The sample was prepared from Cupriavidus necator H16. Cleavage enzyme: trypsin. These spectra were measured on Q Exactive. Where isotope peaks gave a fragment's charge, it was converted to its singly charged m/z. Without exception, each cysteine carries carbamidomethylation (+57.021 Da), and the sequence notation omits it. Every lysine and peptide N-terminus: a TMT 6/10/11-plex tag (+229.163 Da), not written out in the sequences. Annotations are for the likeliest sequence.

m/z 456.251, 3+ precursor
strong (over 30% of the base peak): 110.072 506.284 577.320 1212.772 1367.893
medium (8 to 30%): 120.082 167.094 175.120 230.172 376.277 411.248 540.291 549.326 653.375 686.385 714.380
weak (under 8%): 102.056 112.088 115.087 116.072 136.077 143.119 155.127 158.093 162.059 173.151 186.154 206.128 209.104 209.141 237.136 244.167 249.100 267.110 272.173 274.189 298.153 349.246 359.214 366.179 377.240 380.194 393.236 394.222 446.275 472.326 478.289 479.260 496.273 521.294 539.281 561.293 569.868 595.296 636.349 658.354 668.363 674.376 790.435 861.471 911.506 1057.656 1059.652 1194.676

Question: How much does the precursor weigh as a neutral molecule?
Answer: A neutral mass of 1365.731 Da follows from (m/z − 1.00728) × 3.

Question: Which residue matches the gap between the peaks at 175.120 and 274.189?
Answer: The separation is 99.069, consistent with valine (V) at residue mass 99.068.

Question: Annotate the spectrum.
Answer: y1 +R (175.12); y2 +V (274.19); y3 +H (411.25); y3^2 (206.13); y4 +E (540.29); y5 +L (653.38); y6 +H (790.44); y7 +A (861.47); b1 +F (377.24); b2 +E (506.28); b3 +A (577.32); b4 +H (714.38); y1-NH3 (158.09); y3-H2O (393.24); y3-NH3 (394.22); y5-NH3 (636.35); a1 (349.25); a2 (478.29); a3 (549.33); a4 (686.39); int(AH) (209.10); int(HV-CO) (209.14); int(HV) (237.14); int(EH-H2O) (249.10); int(EH) (267.11); int(EHV) (366.18); int(HLE) (380.19); int(LEHV) (479.26); Imm-E (102.06); Imm-H (110.07); Imm-R-NH3 (112.09); Imm-F (120.08); tag ion (230.17)

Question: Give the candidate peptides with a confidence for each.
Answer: FEAHLEHVR
Probability correct: 0.99